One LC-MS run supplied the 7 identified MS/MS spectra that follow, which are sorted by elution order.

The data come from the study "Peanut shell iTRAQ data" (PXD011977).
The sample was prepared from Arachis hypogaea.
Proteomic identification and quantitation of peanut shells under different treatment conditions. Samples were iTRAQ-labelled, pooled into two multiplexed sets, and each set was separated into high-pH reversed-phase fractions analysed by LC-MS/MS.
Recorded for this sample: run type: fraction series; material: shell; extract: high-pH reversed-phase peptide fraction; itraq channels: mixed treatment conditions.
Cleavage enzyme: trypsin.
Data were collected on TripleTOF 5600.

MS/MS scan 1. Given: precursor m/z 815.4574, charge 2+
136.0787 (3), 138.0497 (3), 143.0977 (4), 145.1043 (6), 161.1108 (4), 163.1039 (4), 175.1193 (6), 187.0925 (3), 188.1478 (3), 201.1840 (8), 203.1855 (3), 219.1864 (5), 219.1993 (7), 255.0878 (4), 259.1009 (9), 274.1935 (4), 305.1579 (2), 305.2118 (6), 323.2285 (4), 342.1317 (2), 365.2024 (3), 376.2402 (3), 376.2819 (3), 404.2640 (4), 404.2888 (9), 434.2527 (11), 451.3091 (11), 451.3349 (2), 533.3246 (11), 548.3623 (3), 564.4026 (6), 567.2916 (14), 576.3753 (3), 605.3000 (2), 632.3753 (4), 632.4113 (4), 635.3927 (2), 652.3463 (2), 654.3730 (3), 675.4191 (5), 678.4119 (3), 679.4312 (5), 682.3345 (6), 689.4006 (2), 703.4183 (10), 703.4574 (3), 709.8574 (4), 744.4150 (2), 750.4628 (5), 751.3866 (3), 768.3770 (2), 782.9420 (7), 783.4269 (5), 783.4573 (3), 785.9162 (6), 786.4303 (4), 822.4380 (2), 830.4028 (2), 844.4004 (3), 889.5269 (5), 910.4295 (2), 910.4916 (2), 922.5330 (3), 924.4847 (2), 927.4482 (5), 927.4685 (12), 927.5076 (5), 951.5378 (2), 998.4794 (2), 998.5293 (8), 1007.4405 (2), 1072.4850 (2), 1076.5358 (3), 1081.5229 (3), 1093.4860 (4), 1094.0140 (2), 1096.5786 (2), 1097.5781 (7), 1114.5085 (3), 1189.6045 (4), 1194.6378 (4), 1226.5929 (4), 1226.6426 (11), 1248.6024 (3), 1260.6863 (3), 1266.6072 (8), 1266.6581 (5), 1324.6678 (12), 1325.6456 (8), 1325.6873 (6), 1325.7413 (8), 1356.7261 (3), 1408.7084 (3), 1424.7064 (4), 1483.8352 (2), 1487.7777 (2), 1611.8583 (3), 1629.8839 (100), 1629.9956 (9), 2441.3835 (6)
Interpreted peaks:
- 175.12: y1+
- 605.30: y5+
- 830.40: y7+
- 927.47: y8+
- 1097.58: y10+
- 1226.64: y11+
- 404.29: b1+
- 533.32: b2+
- 703.42: b4+
- 1356.73: b10+
- 910.43: y8-NH3+
- 376.28: a1+
- 305.21: intact tag
Proposed peptide: (itraq8)-VEVAPPQAMEVR
ID confidence: 90%
Theoretical neutral mass: 1628.8863 Da; Residues whose order the peaks leave open: V3-A4, P6-Q7, A8-E10

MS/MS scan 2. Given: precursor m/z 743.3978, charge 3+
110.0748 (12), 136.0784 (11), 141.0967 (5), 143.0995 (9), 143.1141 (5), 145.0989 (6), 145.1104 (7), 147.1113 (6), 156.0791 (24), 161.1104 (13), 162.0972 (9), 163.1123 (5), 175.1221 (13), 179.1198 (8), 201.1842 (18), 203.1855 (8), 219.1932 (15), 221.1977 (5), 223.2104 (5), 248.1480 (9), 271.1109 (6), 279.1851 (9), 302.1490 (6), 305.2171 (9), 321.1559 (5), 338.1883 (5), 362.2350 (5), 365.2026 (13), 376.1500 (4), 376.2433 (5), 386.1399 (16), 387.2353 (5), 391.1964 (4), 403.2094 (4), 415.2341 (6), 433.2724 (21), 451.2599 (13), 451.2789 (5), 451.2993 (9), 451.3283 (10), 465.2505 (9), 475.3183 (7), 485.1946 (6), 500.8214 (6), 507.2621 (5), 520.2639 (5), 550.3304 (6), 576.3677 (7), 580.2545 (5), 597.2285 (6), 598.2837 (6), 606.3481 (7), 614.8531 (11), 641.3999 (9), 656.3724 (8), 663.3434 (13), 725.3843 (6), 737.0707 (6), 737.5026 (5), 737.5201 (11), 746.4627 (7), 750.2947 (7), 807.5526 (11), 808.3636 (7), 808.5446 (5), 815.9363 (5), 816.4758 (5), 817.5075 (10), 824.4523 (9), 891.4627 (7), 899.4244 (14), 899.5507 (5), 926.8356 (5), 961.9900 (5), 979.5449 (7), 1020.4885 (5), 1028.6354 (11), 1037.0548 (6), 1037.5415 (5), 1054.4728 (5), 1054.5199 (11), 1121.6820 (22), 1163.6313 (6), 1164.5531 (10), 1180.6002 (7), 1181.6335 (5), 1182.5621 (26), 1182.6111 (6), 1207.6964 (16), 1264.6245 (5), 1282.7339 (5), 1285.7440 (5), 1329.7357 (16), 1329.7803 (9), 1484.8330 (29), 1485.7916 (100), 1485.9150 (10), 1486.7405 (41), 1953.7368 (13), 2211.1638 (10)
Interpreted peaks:
- 156.08: y1+
- 485.19: y4+
- 598.28: y5+
- 899.42: y8+
- 737.52: b1+
- 808.54: b2+
- 1028.64: b4+
- 550.33: b5++
- 614.85: b6++
- 1329.78: b7+
- 979.54: b13++
- 1037.05: b14++
- 1182.56: y11-H2O+
- 606.35: b6-NH3++
- 656.37: b7-H2O++
- 136.08: Imm-Y
Proposed peptide: (itraq8)-K(itraq8)AGYAETPGFLVDDH
ID confidence: 99%
Theoretical neutral mass: 2227.1735 Da; Taxon: Arachis hypogaea; Residues whose order the peaks leave open: G3-Y4, P8-F10, V12-D13

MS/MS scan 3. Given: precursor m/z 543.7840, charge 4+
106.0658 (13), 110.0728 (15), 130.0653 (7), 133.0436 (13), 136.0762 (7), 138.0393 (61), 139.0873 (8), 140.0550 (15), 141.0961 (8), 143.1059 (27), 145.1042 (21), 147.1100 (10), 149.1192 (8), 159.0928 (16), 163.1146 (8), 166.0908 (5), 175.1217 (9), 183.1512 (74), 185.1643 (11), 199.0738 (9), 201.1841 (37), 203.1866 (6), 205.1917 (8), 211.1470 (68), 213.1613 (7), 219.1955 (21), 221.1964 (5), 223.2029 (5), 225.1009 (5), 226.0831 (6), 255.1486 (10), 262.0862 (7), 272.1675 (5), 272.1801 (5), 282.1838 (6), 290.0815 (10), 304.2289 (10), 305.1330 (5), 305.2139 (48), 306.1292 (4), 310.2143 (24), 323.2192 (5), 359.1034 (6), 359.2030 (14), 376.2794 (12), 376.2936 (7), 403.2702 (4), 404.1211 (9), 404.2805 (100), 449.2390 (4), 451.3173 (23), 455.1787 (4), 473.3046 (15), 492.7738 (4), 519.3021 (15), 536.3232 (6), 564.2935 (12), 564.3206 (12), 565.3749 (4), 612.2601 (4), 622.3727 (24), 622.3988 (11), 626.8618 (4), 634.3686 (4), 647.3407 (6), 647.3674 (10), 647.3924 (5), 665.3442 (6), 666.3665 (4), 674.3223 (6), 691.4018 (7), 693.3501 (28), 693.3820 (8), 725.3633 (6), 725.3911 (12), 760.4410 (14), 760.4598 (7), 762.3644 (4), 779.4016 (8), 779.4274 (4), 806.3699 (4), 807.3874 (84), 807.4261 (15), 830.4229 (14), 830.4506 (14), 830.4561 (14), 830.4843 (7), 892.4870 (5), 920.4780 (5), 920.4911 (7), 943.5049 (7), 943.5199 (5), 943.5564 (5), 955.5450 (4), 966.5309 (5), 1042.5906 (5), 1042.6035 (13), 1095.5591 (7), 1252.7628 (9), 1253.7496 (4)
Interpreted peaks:
- 175.12: y1+
- 272.17: y2+
- 359.20: y3+
- 674.32: y5+
- 404.28: b1+
- 519.30: b2+
- 647.37: b3+
- 760.46: b4+
- 492.77: b6++
- 255.15: y2-NH3+
- 966.53: b6-H2O+
- 1095.56: b7-H2O+
- 376.28: a1+
- 110.07: Imm-H
- 159.09: Imm-W
- 305.21: intact tag
Proposed peptide: (itraq8)-VDQLHSEINGTEWSPR
ID confidence: 99%
Theoretical neutral mass: 2171.0914 Da; Residues whose order the peaks leave open: H5-S6, E7-T11, E12-W13

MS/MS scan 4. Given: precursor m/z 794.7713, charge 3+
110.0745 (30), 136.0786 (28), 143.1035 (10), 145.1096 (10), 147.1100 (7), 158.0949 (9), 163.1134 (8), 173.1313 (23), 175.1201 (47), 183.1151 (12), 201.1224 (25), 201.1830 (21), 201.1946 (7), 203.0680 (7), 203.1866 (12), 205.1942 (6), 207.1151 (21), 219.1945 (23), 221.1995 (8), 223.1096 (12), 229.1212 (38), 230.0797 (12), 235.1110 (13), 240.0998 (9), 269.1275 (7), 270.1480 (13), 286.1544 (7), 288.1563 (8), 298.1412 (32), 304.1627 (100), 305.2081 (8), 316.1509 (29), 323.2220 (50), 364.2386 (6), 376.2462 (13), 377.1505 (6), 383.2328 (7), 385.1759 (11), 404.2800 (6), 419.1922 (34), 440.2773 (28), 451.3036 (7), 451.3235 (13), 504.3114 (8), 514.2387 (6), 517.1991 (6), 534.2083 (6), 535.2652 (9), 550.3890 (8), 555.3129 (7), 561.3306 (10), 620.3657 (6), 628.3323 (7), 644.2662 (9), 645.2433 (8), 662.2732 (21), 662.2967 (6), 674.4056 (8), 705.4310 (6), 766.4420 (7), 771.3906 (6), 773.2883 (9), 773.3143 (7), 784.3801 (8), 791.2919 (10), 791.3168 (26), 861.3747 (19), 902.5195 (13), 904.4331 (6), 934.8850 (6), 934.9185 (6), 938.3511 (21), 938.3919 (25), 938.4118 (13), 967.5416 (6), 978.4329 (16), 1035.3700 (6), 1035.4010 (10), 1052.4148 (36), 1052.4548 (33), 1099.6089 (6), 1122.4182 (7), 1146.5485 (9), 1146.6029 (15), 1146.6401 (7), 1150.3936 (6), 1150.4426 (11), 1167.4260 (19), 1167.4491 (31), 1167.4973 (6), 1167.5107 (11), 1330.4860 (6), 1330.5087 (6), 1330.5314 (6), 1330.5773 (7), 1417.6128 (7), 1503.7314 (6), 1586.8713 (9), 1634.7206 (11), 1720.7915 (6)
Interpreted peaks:
- 451.32: y1+
- 550.39: y2+
- 440.28: y5++
- 1099.61: y7+
- 376.25: b1+
- 504.31: b2+
- 561.33: b3+
- 674.41: b4+
- 902.52: b6+
- 1146.60: b8+
- 1503.73: b11+
- 136.08: Imm-Y
Proposed peptide: (itraq8)-AQGILDEDHYGLTDVK(itraq8)
ID confidence: 90%
Theoretical neutral mass: 2381.2688 Da; Residues whose order the peaks leave open: L5-D6, E7-D8, Y10-G11, L12-D14

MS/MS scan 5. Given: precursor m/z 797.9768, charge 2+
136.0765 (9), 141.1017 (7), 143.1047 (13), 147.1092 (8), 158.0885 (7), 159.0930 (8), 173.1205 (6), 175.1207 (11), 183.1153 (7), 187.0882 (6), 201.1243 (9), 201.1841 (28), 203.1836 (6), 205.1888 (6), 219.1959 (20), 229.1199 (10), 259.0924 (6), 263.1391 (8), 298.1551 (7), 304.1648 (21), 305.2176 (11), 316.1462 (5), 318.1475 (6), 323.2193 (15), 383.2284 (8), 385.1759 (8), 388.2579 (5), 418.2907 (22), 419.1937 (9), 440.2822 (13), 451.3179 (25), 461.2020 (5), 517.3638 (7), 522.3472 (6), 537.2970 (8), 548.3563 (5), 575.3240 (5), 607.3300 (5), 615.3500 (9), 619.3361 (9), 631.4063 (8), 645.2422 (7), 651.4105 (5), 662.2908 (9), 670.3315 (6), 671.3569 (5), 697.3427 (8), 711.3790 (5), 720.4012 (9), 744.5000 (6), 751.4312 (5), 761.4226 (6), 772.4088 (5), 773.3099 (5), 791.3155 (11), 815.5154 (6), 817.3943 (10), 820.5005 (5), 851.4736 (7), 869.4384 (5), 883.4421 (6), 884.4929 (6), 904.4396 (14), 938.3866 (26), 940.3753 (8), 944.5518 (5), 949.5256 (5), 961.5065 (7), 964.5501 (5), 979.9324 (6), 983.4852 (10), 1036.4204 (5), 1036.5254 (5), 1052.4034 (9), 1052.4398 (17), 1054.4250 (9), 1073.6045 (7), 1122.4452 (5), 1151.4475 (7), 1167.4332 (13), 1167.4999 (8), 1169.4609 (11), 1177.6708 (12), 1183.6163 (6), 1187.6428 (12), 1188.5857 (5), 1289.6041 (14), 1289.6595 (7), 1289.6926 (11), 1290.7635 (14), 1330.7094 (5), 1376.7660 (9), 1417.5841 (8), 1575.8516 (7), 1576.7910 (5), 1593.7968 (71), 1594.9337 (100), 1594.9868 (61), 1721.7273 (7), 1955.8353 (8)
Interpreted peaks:
- 451.32: y1+
- 522.35: y2+
- 651.41: y3+
- 851.47: y5+
- 964.55: y6+
- 1177.67: y8+
- 418.29: b1+
- 517.36: b2+
- 631.41: b3+
- 744.50: b4+
- 815.52: b5+
- 1073.60: b7+
Proposed peptide: (itraq8)-IVNLAEEAK(itraq8)
ID confidence: 90%
Theoretical neutral mass: 1593.9551 Da; Residues whose order the peaks leave open: none

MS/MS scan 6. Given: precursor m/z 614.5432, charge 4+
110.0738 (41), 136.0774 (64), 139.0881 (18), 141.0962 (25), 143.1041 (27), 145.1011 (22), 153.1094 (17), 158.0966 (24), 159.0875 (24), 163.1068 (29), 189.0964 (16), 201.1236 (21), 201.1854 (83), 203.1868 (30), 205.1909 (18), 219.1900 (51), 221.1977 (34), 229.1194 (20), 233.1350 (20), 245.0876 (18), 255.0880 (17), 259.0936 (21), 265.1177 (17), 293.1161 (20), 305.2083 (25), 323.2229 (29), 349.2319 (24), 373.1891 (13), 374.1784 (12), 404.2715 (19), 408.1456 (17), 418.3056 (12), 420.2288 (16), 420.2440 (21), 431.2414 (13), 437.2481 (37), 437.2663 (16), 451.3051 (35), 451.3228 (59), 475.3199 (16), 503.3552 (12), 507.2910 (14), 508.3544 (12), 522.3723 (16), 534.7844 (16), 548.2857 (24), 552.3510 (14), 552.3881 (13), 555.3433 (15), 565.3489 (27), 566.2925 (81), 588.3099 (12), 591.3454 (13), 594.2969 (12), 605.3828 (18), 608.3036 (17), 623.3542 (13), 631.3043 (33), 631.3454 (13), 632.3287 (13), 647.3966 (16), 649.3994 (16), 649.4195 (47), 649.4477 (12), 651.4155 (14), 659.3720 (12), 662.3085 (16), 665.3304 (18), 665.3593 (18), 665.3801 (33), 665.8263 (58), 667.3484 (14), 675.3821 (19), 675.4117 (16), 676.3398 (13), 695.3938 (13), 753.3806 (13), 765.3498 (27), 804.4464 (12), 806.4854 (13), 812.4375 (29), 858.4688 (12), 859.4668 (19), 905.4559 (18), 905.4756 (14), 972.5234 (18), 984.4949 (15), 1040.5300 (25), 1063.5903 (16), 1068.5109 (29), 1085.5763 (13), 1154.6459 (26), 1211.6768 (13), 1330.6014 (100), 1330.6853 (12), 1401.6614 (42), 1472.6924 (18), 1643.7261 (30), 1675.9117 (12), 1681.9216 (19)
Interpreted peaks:
- 437.25: y3+
- 566.29: y4+
- 665.36: y5+
- 812.44: y6+
- 905.46: b5+
- 1068.51: b6+
- 608.30: b7++
- 1330.60: b8+
- 665.83: b8++
- 1401.66: b9+
- 1472.69: b10+
- 765.35: b11++
- 420.23: y3-NH3+
- 548.29: y4-H2O+
- 1040.53: a6+
- 136.08: Imm-Y
Proposed peptide: (itraq8)-EREEGYFDAAGNFVEYVR
ID confidence: 99%
Theoretical neutral mass: 2454.1759 Da; Taxon: Arachis hypogaea; Residues whose order the peaks leave open: E1-G5, Y16-R18

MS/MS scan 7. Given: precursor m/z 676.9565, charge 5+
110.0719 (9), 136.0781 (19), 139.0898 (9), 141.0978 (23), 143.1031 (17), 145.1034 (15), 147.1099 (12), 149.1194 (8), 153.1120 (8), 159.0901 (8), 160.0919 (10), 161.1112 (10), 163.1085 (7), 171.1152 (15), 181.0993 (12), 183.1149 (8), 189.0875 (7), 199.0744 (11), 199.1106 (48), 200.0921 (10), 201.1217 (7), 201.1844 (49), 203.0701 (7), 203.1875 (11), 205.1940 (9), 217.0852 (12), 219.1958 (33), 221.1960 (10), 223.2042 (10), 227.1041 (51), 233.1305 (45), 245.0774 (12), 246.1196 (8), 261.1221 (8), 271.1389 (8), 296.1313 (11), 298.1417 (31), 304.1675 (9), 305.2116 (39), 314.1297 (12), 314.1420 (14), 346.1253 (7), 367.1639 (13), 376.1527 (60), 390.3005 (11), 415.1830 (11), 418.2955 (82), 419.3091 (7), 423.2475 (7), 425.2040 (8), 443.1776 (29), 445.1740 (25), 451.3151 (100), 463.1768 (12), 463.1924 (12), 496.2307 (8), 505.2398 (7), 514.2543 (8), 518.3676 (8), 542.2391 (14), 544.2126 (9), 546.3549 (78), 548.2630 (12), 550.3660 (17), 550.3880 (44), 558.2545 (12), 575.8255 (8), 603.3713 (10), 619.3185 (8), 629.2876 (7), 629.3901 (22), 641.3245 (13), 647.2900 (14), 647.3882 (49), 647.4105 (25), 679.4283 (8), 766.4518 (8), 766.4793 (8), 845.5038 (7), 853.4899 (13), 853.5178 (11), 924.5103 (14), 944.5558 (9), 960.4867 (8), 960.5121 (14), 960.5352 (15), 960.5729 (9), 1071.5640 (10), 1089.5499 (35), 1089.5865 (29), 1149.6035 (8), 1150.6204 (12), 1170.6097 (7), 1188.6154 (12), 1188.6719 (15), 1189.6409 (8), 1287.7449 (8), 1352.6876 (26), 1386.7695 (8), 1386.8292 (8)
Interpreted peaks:
- 451.32: y1+
- 550.39: y2+
- 679.43: y3+
- 766.45: y4+
- 853.49: y5+
- 1150.62: y8+
- 575.83: y8++
- 418.30: b1+
- 546.35: b2+
- 647.41: b3+
- 845.50: b5+
- 960.54: b6+
- 1089.59: b7+
- 1386.77: b10+
- 629.39: b3-H2O+
- 1071.56: b7-H2O+
- 1170.61: b8-H2O+
- 390.30: a1+
- 518.37: a2+
- 298.14: PEA internal
- 346.13: TDE internal
- 376.15: PYD internal
- 415.18: TPTD internal
- 425.20: PTPE internal
- 443.18: PTDE internal
- 136.08: Imm-Y
- 305.21: intact tag
Proposed peptide: (itraq8)-IQTPTDEVVVPYDSLAPTPEASSEVK(itraq8)
ID confidence: 99%
Theoretical neutral mass: 3379.7860 Da; Residues whose order the peaks leave open: P4-T5, P11-T18, P19-A21